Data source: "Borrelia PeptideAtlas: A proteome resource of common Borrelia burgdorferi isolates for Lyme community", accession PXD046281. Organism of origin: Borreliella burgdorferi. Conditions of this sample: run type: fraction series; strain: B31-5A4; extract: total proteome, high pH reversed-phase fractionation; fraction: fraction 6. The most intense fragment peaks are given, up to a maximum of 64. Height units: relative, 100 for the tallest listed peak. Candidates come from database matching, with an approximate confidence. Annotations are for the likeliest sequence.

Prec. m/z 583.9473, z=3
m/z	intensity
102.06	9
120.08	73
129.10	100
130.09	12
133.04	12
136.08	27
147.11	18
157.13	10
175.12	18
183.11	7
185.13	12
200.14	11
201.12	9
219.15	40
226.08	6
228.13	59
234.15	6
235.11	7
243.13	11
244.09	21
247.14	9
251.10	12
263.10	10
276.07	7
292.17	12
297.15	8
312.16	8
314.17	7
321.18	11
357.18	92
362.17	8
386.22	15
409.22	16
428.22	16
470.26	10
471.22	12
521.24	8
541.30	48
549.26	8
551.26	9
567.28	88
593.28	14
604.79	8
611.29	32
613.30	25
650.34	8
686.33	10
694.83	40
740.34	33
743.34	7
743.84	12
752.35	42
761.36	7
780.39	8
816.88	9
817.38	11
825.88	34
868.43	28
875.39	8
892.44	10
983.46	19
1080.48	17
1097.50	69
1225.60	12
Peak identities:
175.12 → y1 +R
409.22 → y3 +SF
611.29 → y4 +W(+15.99)
740.34 → y5 +E
868.43 → y6 +K
983.46 → y7 +D
1097.50 → y8 +N
549.26 → y8++
1225.60 → y9 +K
613.30 → y9++
694.83 → y10++ +Y
752.35 → y11++ +D
825.88 → y12++ +F
247.14 → b2 +VF
362.17 → b3 +D
593.28 → y4-H2O
297.15 → y4-H2O++
1080.48 → y8-NH3
604.79 → y9-NH3++
686.33 → y10-NH3++
743.34 → y11-H2O++
816.88 → y12-H2O++
817.38 → y12-NH3++
219.15 → a2
235.11 → SF internal
263.10 → FD internal
292.17 → YK internal
521.24 → DYKN internal
102.06 → imm E
120.08 → imm F
136.08 → imm Y
743.84 → y11-H2O++ iso1
Top candidate: VFDYKNDKEW(+15.99)SFR, probability 99%
PTMs: oxidation on W10
Elemental formula: C81H112N20O24
Precursor error: +2.4 ppm
Explained intensity: 50%
Backbone bonds with an ion: 11 of 12
Observed mass: 1748.820 Da